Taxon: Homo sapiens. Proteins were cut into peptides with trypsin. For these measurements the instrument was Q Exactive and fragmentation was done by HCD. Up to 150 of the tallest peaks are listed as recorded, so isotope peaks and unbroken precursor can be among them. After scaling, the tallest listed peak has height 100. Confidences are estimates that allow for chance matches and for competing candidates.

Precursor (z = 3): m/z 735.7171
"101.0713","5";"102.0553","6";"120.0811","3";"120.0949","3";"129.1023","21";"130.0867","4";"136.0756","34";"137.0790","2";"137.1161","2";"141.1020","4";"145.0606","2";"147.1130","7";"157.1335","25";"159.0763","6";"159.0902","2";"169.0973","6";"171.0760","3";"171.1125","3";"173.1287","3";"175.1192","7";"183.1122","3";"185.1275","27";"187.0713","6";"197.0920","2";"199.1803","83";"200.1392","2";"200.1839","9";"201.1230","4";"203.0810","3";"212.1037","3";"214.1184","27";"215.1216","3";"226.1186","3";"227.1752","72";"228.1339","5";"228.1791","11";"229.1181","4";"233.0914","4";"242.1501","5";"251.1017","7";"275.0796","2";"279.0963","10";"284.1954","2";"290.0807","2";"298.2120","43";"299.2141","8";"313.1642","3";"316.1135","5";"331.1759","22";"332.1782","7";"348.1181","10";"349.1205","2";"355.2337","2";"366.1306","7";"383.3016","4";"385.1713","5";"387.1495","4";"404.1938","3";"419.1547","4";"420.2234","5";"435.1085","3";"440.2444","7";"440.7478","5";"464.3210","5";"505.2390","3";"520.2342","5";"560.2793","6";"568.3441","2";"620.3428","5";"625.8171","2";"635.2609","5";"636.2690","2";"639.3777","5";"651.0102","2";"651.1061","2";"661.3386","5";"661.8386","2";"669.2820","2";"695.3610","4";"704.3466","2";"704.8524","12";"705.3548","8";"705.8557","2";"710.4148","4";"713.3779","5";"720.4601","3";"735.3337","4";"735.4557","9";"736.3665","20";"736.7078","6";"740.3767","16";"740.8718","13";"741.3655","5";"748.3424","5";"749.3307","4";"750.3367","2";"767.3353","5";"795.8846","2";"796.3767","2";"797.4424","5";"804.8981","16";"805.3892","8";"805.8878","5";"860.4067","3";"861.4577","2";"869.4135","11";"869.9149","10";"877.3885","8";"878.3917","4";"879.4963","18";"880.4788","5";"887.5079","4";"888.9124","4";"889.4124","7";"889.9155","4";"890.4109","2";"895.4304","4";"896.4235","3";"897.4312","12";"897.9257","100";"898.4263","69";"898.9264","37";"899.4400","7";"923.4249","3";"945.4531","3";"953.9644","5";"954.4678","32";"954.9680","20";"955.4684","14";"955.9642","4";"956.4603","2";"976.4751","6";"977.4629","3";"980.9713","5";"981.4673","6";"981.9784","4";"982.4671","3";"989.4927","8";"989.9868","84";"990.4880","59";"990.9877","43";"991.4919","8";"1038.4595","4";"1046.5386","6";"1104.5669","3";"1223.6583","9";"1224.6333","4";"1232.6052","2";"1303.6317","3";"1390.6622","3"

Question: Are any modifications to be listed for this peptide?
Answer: Yes, this peptide has a heavy SILAC label on R19 and a heavy SILAC label on R20.

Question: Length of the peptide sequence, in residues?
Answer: 20 amino acid residues.

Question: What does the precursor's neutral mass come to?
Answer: The calculation (m/z − 1.00728) × 3 returns 2204.129 Da.

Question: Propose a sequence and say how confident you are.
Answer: LIAIGEEASAQQDTANELR(+10.01)R(+10.01)
How sure: very strong, 99%

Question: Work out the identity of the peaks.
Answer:
* 101.0713 = imm Q
* 102.0553 = imm E
* 159.0763 = int. AS
* 171.1125 = int. IG
* 185.1275 = y1
* 187.0713 = int. GE
* 199.1803 = a2
* 200.1839 = a2 isotope
* 227.1752 = b2
* 228.1791 = b2 isotope
* 242.1501 = int. AIG
* 298.2120 = b3
* 299.2141 = b3 isotope
* 316.1135 = int. GEE
* 355.2337 = int. IAIG
* 387.1495 = int. GEEA
* 440.2444 = y7++
* 440.7478 = y7++ isotope
* 464.3210 = y3
* 625.8171 = y10++
* 661.3386 = y11++
* 661.8386 = y11++ isotope
* 704.8524 = y12++
* 705.3548 = y12++ isotope
* 705.8557 = y12++ 2nd isotope
* 740.3767 = y13++
* 740.8718 = y13++ isotope
* 795.8846 = y14-H2O++
* 796.3767 = y14-NH3++
* 797.4424 = b8
* 804.8981 = y14++
* 860.4067 = y15-H2O++
* 869.4135 = y15++
* 869.9149 = y15++ isotope
* 879.4963 = y7
* 888.9124 = y16-H2O++
* 889.4124 = y16-NH3++
* 889.9155 = y16-NH3++ isotope
* 890.4109 = y16-NH3++ 2nd isotope
* 897.9257 = y16++
* 898.4263 = y16++ isotope
* 898.9264 = y16++ 2nd isotope
* 945.4531 = y17-H2O++
* 954.4678 = y17++
* 954.9680 = y17++ isotope
* 955.4684 = y17++ 2nd isotope
* 955.9642 = y17++ 3rd isotope
* 980.9713 = y18-H2O++
* 981.4673 = y18-H2O++ isotope
* 989.9868 = y18++
* 990.4880 = y18++ isotope
* 990.9877 = y18++ 2nd isotope
* 991.4919 = y18++ 3rd isotope
* 1046.5386 = y19++
* 1104.5669 = y9-H2O
* 1232.6052 = y10-H2O

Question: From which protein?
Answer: Myb/SANT-like DNA-binding domain-containing protein 7 (MSANTD7, A0A1W2PQ72), residues 305 to 324.